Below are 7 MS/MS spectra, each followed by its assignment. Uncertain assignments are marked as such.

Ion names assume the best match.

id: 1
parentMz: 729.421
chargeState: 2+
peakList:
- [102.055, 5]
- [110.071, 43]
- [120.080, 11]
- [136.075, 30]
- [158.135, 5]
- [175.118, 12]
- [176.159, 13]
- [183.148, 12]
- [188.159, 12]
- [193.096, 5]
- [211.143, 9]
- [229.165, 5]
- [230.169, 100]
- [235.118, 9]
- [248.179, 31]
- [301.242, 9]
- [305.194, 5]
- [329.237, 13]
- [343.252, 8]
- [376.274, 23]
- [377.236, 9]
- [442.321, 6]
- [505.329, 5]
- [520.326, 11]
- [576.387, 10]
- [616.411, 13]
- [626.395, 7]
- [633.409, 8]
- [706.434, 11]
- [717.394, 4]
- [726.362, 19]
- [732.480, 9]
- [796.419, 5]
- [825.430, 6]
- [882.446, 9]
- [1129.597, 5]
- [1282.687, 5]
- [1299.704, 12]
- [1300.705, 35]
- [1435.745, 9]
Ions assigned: 376.274 -> y1 +K[TMT6plex], 520.326 -> y3 +GS, 633.409 -> y4 +I, 732.480 -> y5 +V, 377.236 -> b1 +[TMT6plex]-F, 726.362 -> b4 +SFD, 825.430 -> b5 +V, 120.080 -> imm F, 230.169 -> intact tag
Putative IDs:
1. [TMT6plex]-FSFDVIGSK[TMT6plex] (prob. 90%)

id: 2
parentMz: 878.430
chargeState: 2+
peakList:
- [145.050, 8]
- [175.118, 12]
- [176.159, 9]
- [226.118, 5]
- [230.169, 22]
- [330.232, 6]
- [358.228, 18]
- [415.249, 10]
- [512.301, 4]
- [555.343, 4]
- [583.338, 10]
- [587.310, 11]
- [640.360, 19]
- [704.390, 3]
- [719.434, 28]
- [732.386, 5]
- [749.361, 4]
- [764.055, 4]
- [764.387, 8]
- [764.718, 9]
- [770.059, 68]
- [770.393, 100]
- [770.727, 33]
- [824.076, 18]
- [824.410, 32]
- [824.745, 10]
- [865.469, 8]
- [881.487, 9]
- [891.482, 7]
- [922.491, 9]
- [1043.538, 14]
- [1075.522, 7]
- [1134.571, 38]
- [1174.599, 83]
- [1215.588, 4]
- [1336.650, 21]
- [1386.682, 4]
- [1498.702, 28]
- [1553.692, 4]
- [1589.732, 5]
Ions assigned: none
Putative IDs: no confident match

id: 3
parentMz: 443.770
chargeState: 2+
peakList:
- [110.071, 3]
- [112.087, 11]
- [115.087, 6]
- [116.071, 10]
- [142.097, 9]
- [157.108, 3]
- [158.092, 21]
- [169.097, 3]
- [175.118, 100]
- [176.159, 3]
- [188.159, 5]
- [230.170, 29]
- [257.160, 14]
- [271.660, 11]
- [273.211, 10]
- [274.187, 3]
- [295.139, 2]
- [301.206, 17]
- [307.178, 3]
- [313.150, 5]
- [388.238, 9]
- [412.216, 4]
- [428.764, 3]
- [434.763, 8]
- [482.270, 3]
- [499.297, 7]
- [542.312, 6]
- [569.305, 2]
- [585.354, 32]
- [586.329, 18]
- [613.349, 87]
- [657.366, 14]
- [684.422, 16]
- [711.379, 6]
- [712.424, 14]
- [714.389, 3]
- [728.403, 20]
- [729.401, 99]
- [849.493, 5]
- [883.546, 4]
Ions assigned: 175.118 -> y1 +R, 274.187 -> y2 +V, 499.297 -> y5 +GPA, 586.329 -> y6 +S, 301.206 -> b1 +[TMT6plex]-A, 388.238 -> b2 +S, 542.312 -> b4 +GP, 613.349 -> b5 +A, 712.424 -> b6 +V, 157.108 -> y1-18, 158.092 -> y1-17, 257.160 -> y2-17, 482.270 -> y5-17, 569.305 -> y6-17, 273.211 -> a1, 585.354 -> a5, 684.422 -> a6, 434.763 -> precursor-18^2, 169.097 -> int. PA, 313.150 -> int. SGPA, 112.087 -> imm R-17, 230.170 -> intact tag
Putative IDs:
1. [TMT6plex]-ASGPAVR (prob. 70%)

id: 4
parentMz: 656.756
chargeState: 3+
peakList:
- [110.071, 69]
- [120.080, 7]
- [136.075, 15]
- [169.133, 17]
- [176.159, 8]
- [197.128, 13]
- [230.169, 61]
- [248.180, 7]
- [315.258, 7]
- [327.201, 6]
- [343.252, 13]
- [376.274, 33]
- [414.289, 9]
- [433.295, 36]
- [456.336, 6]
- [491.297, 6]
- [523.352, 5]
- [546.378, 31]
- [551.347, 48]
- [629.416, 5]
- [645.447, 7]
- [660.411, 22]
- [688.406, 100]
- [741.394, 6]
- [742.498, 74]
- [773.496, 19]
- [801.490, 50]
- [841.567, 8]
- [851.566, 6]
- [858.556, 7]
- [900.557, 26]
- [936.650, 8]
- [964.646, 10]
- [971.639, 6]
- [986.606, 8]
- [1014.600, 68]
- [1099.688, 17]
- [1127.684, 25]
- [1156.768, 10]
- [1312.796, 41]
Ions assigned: 376.274 -> y1 +K[TMT6plex], 433.295 -> y2 +G, 546.378 -> y3 +I, 645.447 -> y4 +V, 742.498 -> y5 +P, 841.567 -> y6 +V, 414.289 -> b2 +[TMT6plex]-AL, 551.347 -> b3 +H, 688.406 -> b4 +H, 801.490 -> b5 +I, 900.557 -> b6 +V, 1014.600 -> b7 +N, 1127.684 -> b8 +I, 523.352 -> a3, 660.411 -> a4, 773.496 -> a5, 986.606 -> a7, 1099.688 -> a8, 169.133 -> int. VP-28, 197.128 -> int. VP, 327.201 -> int. IVN, 110.071 -> imm H, 230.169 -> intact tag
Putative IDs:
1. [TMT6plex]-ALHHIVNIVPVIGK[TMT6plex] (prob. 98%)

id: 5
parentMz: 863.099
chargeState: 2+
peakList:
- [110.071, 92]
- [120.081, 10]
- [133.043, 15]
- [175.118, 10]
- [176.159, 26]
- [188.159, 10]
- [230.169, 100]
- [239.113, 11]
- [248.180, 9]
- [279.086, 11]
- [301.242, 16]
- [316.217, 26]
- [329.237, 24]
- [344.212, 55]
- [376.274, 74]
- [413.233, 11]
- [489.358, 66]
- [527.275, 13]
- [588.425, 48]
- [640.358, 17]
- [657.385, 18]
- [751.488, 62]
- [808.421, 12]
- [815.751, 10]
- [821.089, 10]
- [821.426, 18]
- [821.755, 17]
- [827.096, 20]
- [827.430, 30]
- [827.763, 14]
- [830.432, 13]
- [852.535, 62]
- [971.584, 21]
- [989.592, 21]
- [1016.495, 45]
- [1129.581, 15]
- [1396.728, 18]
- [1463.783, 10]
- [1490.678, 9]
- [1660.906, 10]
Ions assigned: none
Putative IDs: not identified

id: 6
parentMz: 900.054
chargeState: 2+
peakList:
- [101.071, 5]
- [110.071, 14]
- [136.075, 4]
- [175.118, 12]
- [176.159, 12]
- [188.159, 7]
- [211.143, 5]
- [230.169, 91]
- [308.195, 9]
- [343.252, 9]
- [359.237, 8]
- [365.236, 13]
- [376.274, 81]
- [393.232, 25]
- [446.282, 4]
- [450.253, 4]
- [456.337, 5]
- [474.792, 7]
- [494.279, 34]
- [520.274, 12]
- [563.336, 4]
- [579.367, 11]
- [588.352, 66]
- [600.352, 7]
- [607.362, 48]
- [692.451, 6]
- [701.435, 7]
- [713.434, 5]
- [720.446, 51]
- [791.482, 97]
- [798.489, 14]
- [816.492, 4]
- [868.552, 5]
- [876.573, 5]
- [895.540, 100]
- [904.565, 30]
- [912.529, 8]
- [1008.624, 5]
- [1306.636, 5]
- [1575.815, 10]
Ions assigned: 376.274 -> y1 +K[TMT6plex], 588.352 -> y3 +PD, 701.435 -> y4 +L, 798.489 -> y5 +P, 895.540 -> y6 +P, 1008.624 -> y7 +I, 393.232 -> b1 +[TMT6plex]-Y, 494.279 -> b2 +T, 607.362 -> b3 +L, 720.446 -> b4 +I, 791.482 -> b5 +A, 904.565 -> b6 +I, 365.236 -> a1, 579.367 -> a3, 692.451 -> a4, 876.573 -> a6, 211.143 -> int. IP, 308.195 -> int. IPP, 520.274 -> int. PPLPD, 136.075 -> imm Y, 230.169 -> intact tag
Putative IDs:
1. [TMT6plex]-YTLIAIPPLPDK[TMT6plex] (prob. 99%)

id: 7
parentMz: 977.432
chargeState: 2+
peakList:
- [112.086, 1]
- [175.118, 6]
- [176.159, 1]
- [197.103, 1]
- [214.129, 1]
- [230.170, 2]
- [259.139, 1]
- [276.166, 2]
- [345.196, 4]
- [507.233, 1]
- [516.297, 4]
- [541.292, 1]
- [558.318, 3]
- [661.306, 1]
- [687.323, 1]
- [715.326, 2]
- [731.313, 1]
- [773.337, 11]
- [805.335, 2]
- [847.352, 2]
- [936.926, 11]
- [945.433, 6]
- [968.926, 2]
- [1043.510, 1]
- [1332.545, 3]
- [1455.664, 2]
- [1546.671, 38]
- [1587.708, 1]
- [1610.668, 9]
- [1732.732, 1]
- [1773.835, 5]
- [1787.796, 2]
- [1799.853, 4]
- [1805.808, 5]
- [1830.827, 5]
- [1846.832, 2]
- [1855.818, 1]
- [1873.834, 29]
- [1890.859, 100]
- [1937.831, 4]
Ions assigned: none
Putative IDs: none found

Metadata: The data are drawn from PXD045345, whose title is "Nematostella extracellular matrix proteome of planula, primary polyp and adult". Sample origin: Nematostella vectensis. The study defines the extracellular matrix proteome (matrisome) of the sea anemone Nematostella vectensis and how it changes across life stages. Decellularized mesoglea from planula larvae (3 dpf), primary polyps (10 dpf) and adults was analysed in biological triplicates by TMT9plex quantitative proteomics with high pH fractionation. The digestion used trypsin. The mass spectrometer was Q Exactive.